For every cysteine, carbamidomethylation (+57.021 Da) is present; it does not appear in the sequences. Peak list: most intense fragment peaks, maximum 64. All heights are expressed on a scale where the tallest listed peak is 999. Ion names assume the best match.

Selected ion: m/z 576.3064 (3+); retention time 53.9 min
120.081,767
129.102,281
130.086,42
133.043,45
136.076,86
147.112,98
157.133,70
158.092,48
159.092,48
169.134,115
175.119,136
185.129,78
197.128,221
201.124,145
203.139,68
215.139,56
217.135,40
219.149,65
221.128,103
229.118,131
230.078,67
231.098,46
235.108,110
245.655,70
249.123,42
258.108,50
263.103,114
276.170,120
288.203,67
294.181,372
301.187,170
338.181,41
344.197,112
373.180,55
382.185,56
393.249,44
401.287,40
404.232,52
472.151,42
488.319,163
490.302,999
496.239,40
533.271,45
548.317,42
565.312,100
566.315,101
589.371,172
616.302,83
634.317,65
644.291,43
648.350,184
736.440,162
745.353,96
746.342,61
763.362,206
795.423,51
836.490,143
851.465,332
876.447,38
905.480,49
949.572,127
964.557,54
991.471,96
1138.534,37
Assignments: 147.112 -> y_1, 294.181 -> y_2, 393.249 -> y_3, 197.128 -> y_3^2, 490.302 -> y_4, 245.655 -> y_4^2, 589.371 -> y_5, 736.440 -> y_6, 851.465 -> y_7, 964.557 -> y_8, 276.170 -> b_2, 404.232 -> b_3, 533.271 -> b_4, 634.317 -> b_5, 763.362 -> b_6, 382.185 -> b_6^2, 876.447 -> b_7, 991.471 -> b_8, 496.239 -> b_8^2, 1138.534 -> b_9, 129.102 -> y_1-H2O, 130.086 -> y_1-NH3, 745.353 -> b_6-H2O, 746.342 -> b_6-NH3, 373.180 -> b_6-H2O^2, 201.124 -> internal ID-CO, 229.118 -> internal ID, 231.098 -> internal ET, 235.108 -> internal DF-CO, 258.108 -> internal QE, 263.103 -> internal DF, 344.197 -> internal FVP, 120.081 -> immonium F
Peptide call: FKQETEIDFVPVFK
Estimated probability: 0.99
Elemental formula: C83H123N17O23
Theoretical neutral mass: 1725.8978 Da
Mass error: -0.2 ppm
Intensity explained: 68%
Bond coverage: 12 of 13
Protein: Serpin domain-containing protein (PSYICH_LOCUS5996, A0A9P0CN97)
Protein's organism: Psylliodes chrysocephalus

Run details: The sample was sourced from Psylliodes chrysocephalus. Sample details: material: whole body, adult females (pool of 4). Cleavage enzyme: trypsin. MS instrument: Q Exactive | fragmentation: HCD.